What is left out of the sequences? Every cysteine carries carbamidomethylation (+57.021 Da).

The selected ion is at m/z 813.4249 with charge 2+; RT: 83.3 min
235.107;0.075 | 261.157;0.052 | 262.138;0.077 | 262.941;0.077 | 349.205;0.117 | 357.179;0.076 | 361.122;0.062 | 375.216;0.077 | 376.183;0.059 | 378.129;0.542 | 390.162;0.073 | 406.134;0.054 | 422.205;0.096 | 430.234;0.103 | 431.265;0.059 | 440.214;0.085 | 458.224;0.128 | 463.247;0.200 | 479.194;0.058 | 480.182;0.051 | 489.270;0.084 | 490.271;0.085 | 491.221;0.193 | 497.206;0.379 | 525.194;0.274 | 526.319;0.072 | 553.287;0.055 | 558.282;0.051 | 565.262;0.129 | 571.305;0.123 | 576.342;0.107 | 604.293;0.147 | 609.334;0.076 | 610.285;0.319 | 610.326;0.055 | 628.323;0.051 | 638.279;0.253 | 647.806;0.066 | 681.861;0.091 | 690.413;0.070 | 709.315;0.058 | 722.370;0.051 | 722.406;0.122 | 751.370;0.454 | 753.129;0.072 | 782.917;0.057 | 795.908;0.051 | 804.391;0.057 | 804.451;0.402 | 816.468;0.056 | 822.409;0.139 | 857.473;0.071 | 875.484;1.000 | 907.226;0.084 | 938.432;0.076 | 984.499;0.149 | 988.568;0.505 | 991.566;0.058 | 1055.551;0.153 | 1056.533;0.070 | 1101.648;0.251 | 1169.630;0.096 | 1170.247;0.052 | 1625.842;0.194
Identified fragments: 349.205 [y3] | 463.247 [y4] | 576.342 [y5] | 804.451 [y7] | 875.484 [y8] | 988.568 [y9] | 1101.648 [y10] | 378.129 [b3] | 525.194 [b4] | 638.279 [b5] | 751.370 [b6] | 822.409 [b7] | 857.473 [y8-H2O] | 804.391 [b7-H2O] | 235.107 [a2] | 497.206 [a4] | 610.285 [a5] | 1625.842 [parent] | 376.183 [int DFL] | 489.270 [int DFLL]
Leading candidate: FDDFLLADILNTTK
Match confidence: 0.99
Theoretical neutral mass: 1624.8348 Da | Error: +0.3 ppm | Share of listed intensity explained: 60% | Organism: Flavobacterium johnsoniae | Neutral mass: 1624.835 Da | Residues whose order the peaks leave open: F1-D3, D8-I9, T12-K14

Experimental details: Sample organism: Flavobacterium johnsoniae. The sample: medium: CYE medium. The digesting enzyme was trypsin. Tandem mass spectra were obtained on timsTOF Pro.